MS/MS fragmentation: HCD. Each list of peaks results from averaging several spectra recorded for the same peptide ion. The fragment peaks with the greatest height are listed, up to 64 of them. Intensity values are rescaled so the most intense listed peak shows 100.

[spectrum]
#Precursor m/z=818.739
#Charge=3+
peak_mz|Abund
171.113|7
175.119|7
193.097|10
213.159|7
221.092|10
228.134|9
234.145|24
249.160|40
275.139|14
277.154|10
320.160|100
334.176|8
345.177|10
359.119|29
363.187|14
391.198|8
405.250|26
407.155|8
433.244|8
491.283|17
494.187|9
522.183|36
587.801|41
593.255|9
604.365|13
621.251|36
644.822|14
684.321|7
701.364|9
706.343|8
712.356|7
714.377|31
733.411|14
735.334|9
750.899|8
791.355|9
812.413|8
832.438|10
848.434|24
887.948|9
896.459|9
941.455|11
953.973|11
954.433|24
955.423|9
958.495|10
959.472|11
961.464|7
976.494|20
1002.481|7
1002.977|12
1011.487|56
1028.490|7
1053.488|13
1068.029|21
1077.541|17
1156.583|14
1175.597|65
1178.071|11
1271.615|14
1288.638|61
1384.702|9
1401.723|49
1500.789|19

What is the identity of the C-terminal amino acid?
It is lysine (K).

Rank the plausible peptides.
1. VGYIN(deam)DQYVLNPTQDELKESK (confidence 0.99)

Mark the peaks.
int GY-28 = 193.097 | int VL = 213.159 | int GY = 221.092 | int LN = 228.134 | y(2) = 234.145 | int YI-28 = 249.160 | int YI = 277.154 | b(3) = 320.160 | int GYI = 334.176 | y(3)-18 = 345.177 | int N(deam)DQ = 359.119 | y(3) = 363.187 | int QYV = 391.198 | a(4) = 405.250 | int DQY = 407.155 | b(4) = 433.244 | y(4) = 491.283 | int N(deam)DQY = 522.183 | y(10)^2+ = 587.801 | y(5) = 604.365 | y(11)^2+ = 644.822 | int PTQDEL = 684.321 | y(12)^2+ = 701.364 | y(18)^3+ = 712.356 | y(6) = 733.411 | y(13)^2+ = 750.899 | b(7) = 791.355 | y(14)^2+ = 832.438 | y(7) = 848.434 | y(15)-17^2+ = 887.948 | y(15)^2+ = 896.459 | y(16)^2+ = 953.973 | y(8)-17 = 959.472 | y(8) = 976.494 | y(17)-18^2+ = 1002.481 | y(17)-17^2+ = 1002.977 | y(17)^2+ = 1011.487 | b(9) = 1053.488 | y(18)^2+ = 1068.029 | y(9) = 1077.541 | y(10)-18 = 1156.583 | y(20)^2+ = 1178.071 | y(11)-17 = 1271.615 | y(11) = 1288.638 | y(12)-17 = 1384.702 | y(12) = 1401.723 | y(13) = 1500.789